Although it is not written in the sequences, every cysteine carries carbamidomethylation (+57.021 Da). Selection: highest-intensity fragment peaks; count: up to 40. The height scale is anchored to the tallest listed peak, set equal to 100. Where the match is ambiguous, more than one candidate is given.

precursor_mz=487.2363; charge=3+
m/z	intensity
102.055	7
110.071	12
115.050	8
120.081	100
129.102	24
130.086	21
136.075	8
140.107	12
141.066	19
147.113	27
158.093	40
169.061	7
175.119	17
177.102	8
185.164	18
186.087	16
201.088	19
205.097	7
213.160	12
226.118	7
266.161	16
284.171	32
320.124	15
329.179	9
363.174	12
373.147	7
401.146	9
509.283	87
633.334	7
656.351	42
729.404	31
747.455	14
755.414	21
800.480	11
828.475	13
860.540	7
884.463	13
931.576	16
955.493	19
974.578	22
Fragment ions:
imm. E 102.06
imm. H 110.07
imm. F 120.08
y1-H2O 129.10
y1-NH3 130.09
y1 147.11
a2 158.09
b2-NH3 169.06
internal GF-CO 177.10
b2 186.09
internal AE 201.09
internal GF 205.10
internal PQ 226.12
y2-H2O 266.16
y2 284.17
internal DGF 320.12
y4 509.28
y5 656.35
y6 755.41
y7 884.46
y8 955.49
Candidate: NADGFAEVFPQHK (prob. 0.99)
Mods: none
Formula: C66H94N18O20
Mass error: -1.4 ppm
Explained intensity: 68%
Backbone bonds with an ion: 8 of 12
Precursor neutral mass: 1458.687 Da

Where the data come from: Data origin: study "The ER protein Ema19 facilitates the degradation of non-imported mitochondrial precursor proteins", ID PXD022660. The study covers Chlamydomonas reinhardtii and Saccharomyces cerevisiae. Sample conditions: material: cell lysate; medium: full medium with 2% glucose; extract: GFP-Trap co-immunoprecipitation, on-bead tryptic digest. The protein sample was treated with trypsin for digestion. Instrument: Q Exactive HF. Peaks come from MaxQuant's processed lists, in which most multiply charged fragments are given as 1+.